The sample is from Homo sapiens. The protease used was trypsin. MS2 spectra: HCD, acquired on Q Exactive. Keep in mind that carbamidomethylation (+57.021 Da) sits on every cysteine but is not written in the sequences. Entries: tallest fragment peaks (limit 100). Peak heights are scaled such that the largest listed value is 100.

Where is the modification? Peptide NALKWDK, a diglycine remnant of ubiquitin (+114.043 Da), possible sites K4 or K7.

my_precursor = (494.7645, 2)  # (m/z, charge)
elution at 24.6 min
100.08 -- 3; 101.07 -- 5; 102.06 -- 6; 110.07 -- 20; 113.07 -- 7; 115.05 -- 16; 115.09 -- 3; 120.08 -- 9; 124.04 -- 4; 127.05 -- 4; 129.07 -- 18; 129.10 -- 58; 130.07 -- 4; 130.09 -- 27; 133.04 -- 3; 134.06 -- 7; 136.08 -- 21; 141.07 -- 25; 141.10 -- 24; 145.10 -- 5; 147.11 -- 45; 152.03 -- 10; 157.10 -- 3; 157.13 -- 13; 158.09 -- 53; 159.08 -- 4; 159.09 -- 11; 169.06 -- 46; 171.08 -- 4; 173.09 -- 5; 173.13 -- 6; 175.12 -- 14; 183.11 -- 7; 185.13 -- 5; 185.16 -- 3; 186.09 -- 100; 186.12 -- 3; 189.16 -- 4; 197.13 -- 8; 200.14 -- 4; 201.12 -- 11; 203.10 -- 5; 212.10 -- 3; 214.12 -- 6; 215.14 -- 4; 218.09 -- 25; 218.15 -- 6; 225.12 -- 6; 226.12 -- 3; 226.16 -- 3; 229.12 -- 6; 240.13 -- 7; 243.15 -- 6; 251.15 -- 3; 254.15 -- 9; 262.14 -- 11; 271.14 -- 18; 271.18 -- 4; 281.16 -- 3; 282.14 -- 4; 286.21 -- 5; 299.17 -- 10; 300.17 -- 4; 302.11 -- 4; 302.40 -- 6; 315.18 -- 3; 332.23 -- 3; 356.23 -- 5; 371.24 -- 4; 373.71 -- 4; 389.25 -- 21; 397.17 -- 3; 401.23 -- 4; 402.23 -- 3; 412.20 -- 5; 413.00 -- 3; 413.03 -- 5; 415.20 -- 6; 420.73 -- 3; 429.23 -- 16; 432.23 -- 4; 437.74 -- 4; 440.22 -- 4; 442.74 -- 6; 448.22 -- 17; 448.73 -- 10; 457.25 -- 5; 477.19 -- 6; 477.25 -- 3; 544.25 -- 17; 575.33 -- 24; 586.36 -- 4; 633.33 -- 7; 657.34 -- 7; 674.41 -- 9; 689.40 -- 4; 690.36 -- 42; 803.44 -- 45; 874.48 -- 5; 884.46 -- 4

The answer is K4, corresponding to NALK(gg)WDK. Fits K4, not K7: y1 at 147.11, y2 at 262.14 and y3 at 448.22.

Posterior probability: 99%
Annotation: 186.09 [b2], 129.10 [y1-H2O], 158.09 [a2], 169.06 [b2-NH3], 147.11 [y1], 803.44 [y5], 690.36 [y4], 130.09 [y1-NH3], 544.25 [internal K(gg)WD], 448.22 [y3], 429.23 [y6-NH3++], 157.13 [internal AL-CO], 159.09 [imm(W)], 262.14 [y2], 299.17 [b3], 657.34 [internal LK(gg)WD], 185.13 [internal AL], 874.48 [y6], 356.23 [internal LK(gg)], 282.14 [b3-NH3], 302.11 [internal WD], 271.18 [a3], 437.74 [y6++], 402.23 [y5++], 281.16 [b3-H2O]